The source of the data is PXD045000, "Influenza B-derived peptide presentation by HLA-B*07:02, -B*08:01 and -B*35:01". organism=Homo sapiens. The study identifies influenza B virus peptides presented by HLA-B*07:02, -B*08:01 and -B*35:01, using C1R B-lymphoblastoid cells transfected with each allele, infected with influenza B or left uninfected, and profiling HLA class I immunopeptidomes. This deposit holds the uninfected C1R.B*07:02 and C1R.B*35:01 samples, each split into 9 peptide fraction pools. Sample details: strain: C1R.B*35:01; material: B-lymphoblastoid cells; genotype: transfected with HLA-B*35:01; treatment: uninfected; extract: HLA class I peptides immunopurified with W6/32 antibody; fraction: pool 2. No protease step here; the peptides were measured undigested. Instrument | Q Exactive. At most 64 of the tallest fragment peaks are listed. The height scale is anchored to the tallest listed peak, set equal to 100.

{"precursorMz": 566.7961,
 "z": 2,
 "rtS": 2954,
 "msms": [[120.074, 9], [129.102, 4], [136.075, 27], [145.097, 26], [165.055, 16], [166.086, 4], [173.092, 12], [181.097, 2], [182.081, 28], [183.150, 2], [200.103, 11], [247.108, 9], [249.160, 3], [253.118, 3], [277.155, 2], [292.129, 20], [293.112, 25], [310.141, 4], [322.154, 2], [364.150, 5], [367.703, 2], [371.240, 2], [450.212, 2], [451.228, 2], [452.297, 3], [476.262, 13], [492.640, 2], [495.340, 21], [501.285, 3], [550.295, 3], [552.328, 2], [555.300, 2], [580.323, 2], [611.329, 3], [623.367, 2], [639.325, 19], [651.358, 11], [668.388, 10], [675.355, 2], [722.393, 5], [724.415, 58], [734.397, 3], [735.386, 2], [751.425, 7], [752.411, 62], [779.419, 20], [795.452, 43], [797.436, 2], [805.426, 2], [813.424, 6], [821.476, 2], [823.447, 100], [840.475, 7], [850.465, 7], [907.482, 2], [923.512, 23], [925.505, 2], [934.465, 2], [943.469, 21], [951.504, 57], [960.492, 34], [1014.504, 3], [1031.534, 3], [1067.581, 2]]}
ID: TAFRYLAQY
Certainty: 99%
Close rivals: none
Chemical formula: C54H77N13O14
Intensity explained: 78%
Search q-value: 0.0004
From protein: Cell division cycle protein 23 homolog (CDC23, Q9UJX2)
Residues: 511-519
Species: Homo sapiens
Measured neutral mass: 1131.578 Da
Interpreted peaks:
immonium Y	136.075
a2	145.097
b2	173.092
y1	182.081
internal-AQ	200.103
internal-YL-28	249.160
internal-YL	277.155
y2-18	292.129
y2-17	293.112
y2	310.141
y3-17	364.150
b6-18^2	367.703
b4	476.262
internal-FRYL	580.323
a5	611.329
b5	639.325
a6	724.415
b6-18	734.397
b6-17	735.386
b6	752.411
a7	795.452
y6	813.424
b7	823.447
a8	923.512
y7-17	943.469
b8	951.504
y7	960.492
y8-17	1014.504
y8	1031.534